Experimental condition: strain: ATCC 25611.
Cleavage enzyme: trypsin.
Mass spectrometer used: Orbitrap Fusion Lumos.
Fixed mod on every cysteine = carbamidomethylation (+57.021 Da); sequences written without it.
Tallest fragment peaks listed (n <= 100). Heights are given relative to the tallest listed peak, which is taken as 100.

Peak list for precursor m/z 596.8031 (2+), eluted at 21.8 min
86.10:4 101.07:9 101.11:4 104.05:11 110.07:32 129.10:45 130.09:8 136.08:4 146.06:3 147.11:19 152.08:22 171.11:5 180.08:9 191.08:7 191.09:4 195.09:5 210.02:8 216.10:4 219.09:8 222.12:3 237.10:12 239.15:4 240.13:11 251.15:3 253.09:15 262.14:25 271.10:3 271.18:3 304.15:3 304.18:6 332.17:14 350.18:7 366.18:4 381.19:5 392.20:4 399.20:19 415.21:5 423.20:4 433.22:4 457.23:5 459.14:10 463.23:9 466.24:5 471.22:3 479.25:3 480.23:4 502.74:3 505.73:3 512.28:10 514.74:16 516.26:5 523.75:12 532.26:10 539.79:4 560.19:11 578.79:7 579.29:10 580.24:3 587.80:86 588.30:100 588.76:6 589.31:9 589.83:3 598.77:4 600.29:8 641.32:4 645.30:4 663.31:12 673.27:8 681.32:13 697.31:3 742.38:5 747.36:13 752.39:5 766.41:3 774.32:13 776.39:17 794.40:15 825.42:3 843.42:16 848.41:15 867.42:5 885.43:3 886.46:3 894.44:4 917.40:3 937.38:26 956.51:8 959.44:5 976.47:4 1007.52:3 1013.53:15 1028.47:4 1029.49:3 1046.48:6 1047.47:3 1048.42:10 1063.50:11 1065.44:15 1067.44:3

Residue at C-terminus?
Lysine [K].

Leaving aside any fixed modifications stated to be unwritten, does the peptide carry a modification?
Yes. The peptide carries the following: acetylation on the N-terminus.

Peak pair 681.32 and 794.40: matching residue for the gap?
Gap 113.08: leucine or isoleucine (L/I), residue mass 113.08.

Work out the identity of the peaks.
{"y1 +K": 147.11, "y2 +D": 262.14, "y3 +H": 399.20, "y4 +I": 512.28, "y5 +E": 641.32, "y6 +T": 742.38, "y7 +T": 843.42, "y8 +I": 956.51, "y9 +G": 1013.53, "b1 +(+42.01)-H": 180.08, "b2 +G": 237.10, "b3 +I": 350.18, "b6 +TTE": 681.32, "b7 +I": 794.40, "b8++ +H": 466.24, "b9 +D": 1046.48, "b9++": 523.75, "y1-H2O": 129.10, "y1-NH3": 130.09, "y3-H2O": 381.19, "y7-H2O": 825.42, "b2-H2O": 219.09, "b3-H2O": 332.17, "b4-H2O": 433.22, "b6-H2O": 663.31, "b7-H2O": 776.39, "b8-H2O++": 457.23, "b9-H2O": 1028.47, "b9-H2O++": 514.74, "a1": 152.08, "a7": 766.41, "prec-H2O++": 587.80, "int GI": 171.11, "int IH": 251.15, "int HD": 253.09, "int IHD": 366.18, "imm. L/I": 86.10, "imm. K": 101.11, "imm. H": 110.07, "prec-H2O++ M+1": 588.30}

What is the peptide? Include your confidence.
1) (+42.01)-HGITTEIHDK (good)

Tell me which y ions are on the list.
y1, y2, y3, y4, y5, y6, y7, y8 and y9.